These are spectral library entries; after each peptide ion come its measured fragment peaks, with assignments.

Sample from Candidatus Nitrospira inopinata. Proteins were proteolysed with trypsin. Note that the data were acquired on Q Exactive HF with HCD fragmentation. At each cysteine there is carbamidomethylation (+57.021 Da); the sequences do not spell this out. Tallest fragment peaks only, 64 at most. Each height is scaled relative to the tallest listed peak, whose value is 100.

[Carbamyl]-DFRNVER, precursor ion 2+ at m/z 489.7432
	70.0660 / 7.6
	72.0816 / 19.0 = imm(V)
	84.0452 / 1.7 = imm(E-H2O)
	84.0816 / 2.7
	86.0972 / 5.3
	88.0400 / 1.9 = imm(D)
	102.0556 / 2.8 = imm(E)
	102.6784 / 1.0
	110.0718 / 3.3
	112.0875 / 4.6 = imm(R-NH3)
	113.0716 / 1.2
	115.0871 / 2.1
	116.0711 / 2.5
	120.0812 / 8.4 = imm(F)
	127.0870 / 2.5
	129.1026 / 2.1
	131.0456 / 1.5 = a1
	136.0758 / 1.0
	158.0928 / 4.2 = y1-NH3
	159.0404 / 1.4 = b1
	175.1193 / 26.0 = y1
	235.1081 / 3.4
	269.1247 / 1.6
	287.1512 / 1.9
	304.1612 / 2.2 = y2
	328.6780 / 1.9 = y5-NH3++
	337.1913 / 1.5 = y5++
	402.2123 / 4.0 = y6-NH3++
	403.2306 / 1.9 = y3
	410.2420 / 1.3
	410.7254 / 100.0 = y6++
	448.2321 / 2.1
	459.7262 / 2.0
	468.2391 / 23.9
	481.2290 / 14.9 = precursor-NH3++
	500.2463 / 1.5 = y4-NH3
	517.2736 / 7.7 = y4
	576.2538 / 1.3 = b4
	577.2748 / 1.5
	618.3328 / 1.8
	620.2810 / 1.8
	646.3320 / 4.9
	656.3477 / 3.0 = y5-NH3
	664.3423 / 1.4
	675.3232 / 1.5 = b5
	761.3580 / 1.5
	763.3386 / 1.9
	803.4146 / 1.1 = y6-NH3
	804.3615 / 1.8 = b6
	878.3644 / 3.1
Estimated confidence: 0.85